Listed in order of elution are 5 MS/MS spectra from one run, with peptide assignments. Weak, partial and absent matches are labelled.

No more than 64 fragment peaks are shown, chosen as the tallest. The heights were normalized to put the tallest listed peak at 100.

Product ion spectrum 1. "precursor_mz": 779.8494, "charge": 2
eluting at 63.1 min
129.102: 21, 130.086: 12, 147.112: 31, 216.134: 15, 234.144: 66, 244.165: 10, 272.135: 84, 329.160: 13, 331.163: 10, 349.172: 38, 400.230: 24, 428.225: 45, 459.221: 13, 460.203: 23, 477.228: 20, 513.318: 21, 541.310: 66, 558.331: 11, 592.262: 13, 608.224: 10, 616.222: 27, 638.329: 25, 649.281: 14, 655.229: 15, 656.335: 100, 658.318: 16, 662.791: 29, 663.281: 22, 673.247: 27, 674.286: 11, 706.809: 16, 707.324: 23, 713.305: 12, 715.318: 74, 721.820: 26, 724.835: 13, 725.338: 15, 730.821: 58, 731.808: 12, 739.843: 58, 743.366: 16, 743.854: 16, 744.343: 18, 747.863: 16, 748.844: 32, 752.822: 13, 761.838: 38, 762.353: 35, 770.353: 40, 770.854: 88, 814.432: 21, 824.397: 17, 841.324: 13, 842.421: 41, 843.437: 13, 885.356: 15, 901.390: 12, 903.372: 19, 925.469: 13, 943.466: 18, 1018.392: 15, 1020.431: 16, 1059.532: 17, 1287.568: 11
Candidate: RDGVLDSVTDQDSK plus an aluminium ion in place of three protons (+23.958 Da), site not determined, 90%
Fragment ions:
- 147.112: y1 +K
- 234.144: y2 +S
- 349.172: y3 +D
- 477.228: y4 +Q
- 616.222: y5 +D(+23.96)
- 903.372: y8 +SVT
- 1018.392: y9 +D
- 1287.568: y12 +GVL
- 272.135: b2 +RD
- 329.160: b3 +G
- 428.225: b4 +V
- 541.310: b5 +L
- 656.335: b6 +D
- 743.366: b7 +S
- 842.421: b8 +V
- 943.466: b9 +T
- 663.281: b12²⁺ +D(+23.96)QD
- 706.809: b13²⁺ +S
- 129.102: y1-H2O
- 130.086: y1-NH3
- 216.134: y2-H2O
- 331.163: y3-H2O
- 459.221: y4-H2O
- 460.203: y4-NH3
- 885.356: y8-H2O
- 638.329: b6-H2O
- 925.469: b9-H2O
- 400.230: a4
- 770.854: precursor-H2O²⁺

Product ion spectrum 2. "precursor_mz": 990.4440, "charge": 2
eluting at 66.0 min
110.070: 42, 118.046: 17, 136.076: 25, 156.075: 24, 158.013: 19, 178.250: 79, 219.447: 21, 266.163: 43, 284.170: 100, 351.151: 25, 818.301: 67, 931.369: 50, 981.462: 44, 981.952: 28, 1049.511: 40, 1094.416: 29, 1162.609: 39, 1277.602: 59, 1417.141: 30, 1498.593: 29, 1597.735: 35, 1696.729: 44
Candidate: ADYESHN[+0.9840]LYTC[+71.0371]EVVHK, 80%; else something else, 20%
Fragment ions:
- 284.170: y2 +HK
- 1049.511: y8
- 1162.609: y9 +L
- 1277.602: y10 +N[+0.9840]
- 818.301: b7
- 931.369: b8 +L
- 1498.593: b12
- 1696.729: b14 +VV
- 266.163: y2-H2O
- 110.070: imm H
- 136.076: imm Y

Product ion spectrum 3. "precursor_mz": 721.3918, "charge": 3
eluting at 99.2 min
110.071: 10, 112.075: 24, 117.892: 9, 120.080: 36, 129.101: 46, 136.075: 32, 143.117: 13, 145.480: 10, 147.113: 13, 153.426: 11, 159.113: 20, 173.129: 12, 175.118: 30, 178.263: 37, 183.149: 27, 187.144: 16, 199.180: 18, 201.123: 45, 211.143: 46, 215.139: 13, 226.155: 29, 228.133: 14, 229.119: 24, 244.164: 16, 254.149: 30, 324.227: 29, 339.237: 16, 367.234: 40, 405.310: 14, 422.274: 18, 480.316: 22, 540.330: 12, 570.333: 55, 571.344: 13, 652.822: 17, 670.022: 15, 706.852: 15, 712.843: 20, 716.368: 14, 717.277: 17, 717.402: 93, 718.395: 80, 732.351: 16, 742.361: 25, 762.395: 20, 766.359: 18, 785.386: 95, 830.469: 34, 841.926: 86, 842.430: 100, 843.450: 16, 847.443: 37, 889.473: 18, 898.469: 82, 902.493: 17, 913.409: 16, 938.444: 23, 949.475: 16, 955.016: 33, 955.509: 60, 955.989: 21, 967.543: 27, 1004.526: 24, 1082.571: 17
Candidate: K(+27.99)PILISAAEEDHIFPANLR, 90%
Calculated mass: 2161.1532 Da; Mass error: +0.2 ppm; Matched intensity: 54%
Fragment ions:
- 175.118: y1 +R
- 570.333: y5
- 717.402: y6 +F
- 967.543: y8 +HI
- 1082.571: y9 +D
- 785.386: y14²⁺
- 841.926: y15²⁺ +I
- 898.469: y16²⁺ +L
- 955.016: y17²⁺ +I
- 254.149: b2 +K(+27.99)P
- 367.234: b3 +I
- 480.316: b4 +L
- 129.101: a1
- 226.155: a2
- 339.237: a3
- 173.129: int IS-CO
- 183.149: int PI-CO
- 201.123: int IS
- 211.143: int PI
- 228.133: int NL
- 324.227: int PIL
- 110.071: imm H
- 120.080: imm F
- 842.430: y15²⁺ M+1

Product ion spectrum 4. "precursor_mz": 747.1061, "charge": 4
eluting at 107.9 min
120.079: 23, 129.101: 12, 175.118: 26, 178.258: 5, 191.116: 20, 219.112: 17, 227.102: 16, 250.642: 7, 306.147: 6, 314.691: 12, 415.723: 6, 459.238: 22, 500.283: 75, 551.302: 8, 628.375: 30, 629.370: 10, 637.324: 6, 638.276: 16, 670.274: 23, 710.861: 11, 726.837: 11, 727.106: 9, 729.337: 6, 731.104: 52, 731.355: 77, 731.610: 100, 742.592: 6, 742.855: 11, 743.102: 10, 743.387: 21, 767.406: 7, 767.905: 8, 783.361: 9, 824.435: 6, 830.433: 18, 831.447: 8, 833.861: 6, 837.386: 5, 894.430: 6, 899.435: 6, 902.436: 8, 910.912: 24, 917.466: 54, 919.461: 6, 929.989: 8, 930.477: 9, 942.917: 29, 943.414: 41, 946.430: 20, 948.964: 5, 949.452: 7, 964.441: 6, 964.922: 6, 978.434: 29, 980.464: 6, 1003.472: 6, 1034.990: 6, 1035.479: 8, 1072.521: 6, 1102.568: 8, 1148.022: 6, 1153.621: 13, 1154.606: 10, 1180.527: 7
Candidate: FASAGYM(+15.99)VFVPDILFGDAISSDKPIDR plus a calcium ion in place of two protons (+37.947 Da), site not determined, 40%; else something else, 60%
Fragment ions:
- 175.118: y1 +R
- 500.283: y4 +PID
- 250.642: y4²⁺
- 628.375: y5 +K
- 314.691: y5²⁺
- 830.433: y7 +SD
- 415.723: y7²⁺
- 917.466: y8 +S
- 459.238: y8²⁺
- 551.302: y10²⁺ +AI
- 637.324: y12²⁺ +GD
- 710.861: y13²⁺ +F
- 767.406: y14²⁺ +L
- 948.964: y17²⁺ +PD(+37.95)I
- 219.112: b2 +FA
- 306.147: b3 +S
- 191.116: a2
- 731.104: precursor-CH4SO⁴⁺
- 742.592: precursor-H2O⁴⁺
- 742.855: precursor-NH3⁴⁺
- 120.079: imm F
- 731.355: precursor-CH4SO⁴⁺ M+1
- 731.610: precursor-CH4SO⁴⁺ M+2
- 743.102: precursor-NH3⁴⁺ M+1
- 767.905: y14²⁺ M+1

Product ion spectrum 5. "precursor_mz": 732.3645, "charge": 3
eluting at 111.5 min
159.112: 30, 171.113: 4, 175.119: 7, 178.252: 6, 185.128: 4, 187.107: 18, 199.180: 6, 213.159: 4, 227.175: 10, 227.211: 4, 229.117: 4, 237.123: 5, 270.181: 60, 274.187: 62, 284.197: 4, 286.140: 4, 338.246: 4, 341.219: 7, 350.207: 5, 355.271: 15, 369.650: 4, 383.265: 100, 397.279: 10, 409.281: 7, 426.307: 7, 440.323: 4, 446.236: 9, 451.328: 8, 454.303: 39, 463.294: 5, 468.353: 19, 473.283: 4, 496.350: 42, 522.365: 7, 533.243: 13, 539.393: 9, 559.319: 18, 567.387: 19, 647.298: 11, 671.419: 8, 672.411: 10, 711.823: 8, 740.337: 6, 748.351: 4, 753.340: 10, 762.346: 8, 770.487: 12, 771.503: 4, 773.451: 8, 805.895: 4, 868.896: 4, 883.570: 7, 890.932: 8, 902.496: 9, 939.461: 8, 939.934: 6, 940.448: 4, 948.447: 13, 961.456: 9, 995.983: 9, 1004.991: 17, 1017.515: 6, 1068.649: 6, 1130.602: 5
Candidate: SVIDGLDVLDLDETILGDVR + a calcium ion in place of two protons (+37.947 Da) (site open), 90%
Fragment ions:
- 175.119: y1 +R
- 274.187: y2 +V
- 446.236: y4 +GD
- 559.319: y5 +L
- 773.451: y7 +TI
- 902.496: y8 +E
- 1017.515: y9 +D
- 1130.602: y10 +L
- 890.932: y16²⁺
- 948.447: y17²⁺ +D
- 1004.991: y18²⁺ +I
- 187.107: b2 +SV
- 939.934: y17-NH3²⁺
- 995.983: y18-H2O²⁺
- 159.112: a2
- 284.197: int ILG
- 286.140: int IDG

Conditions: Protein cleavage by trypsin. MS/MS fragmentation: HCD.